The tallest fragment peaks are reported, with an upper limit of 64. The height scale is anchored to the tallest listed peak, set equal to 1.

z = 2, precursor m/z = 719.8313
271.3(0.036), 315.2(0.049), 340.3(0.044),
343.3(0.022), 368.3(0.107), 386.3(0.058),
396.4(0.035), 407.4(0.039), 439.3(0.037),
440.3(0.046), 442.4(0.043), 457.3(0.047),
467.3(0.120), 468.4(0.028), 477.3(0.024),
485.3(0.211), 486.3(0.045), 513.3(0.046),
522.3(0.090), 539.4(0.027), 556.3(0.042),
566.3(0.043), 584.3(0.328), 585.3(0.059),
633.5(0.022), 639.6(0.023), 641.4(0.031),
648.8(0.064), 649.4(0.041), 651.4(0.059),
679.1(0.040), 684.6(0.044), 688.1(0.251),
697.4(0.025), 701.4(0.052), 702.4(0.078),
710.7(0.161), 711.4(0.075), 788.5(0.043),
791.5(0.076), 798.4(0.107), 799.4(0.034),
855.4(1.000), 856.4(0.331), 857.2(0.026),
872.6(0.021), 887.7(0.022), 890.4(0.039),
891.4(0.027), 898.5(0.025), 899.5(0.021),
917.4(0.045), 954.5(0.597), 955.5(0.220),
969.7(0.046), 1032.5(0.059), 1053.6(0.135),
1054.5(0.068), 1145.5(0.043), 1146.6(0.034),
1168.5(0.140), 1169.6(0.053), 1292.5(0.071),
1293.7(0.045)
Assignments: 407.4 y3 | 522.3 y4 | 651.4 y5 | 798.4 y6 | 855.4 y7 | 954.5 y8 | 1053.6 y9 | 1168.5 y10 | 648.8 y12²⁺ | 271.3 b4 | 386.3 b5 | 485.3 b6 | 584.3 b7 | 641.4 b8 | 788.5 b9 | 917.4 b10 | 1032.5 b11 | 1145.5 b12 | 368.3 b5-H2O | 467.3 b6-H2O | 566.3 b7-H2O | 457.3 a6 | 710.7 precursor-H2O²⁺ | 468.4 b6-H2O iso1 | 486.3 b6 iso1 | 585.3 b7 iso1 | 799.4 y6 iso1 | 856.4 y7 iso1 | 955.5 y8 iso1 | 1054.5 y9 iso1 | 1146.6 b12 iso1 | 1169.6 y10 iso1
Proposed peptides:
1) AAGADVVGM(ox)EDLM(ox)K | confident, 99%
Formula: C58H99N15O23S2
Calculated monoisotopic mass: 1437.6480 Da
Mass error: +0.1 ppm
Share of listed intensity explained: 75%
Bond coverage: 10 of 13
Neutral mass: 1437.648 Da
Order not shown by the fragments: G3-A4, M13-K14

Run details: The study's record names Bathymodiolus thermophilus and Bathymodiolus azoricus. Sample details: material: gill tissue. The enzyme used for digestion was trypsin. Low-resolution MS/MS; allow 0.5 m/z on fragment masses.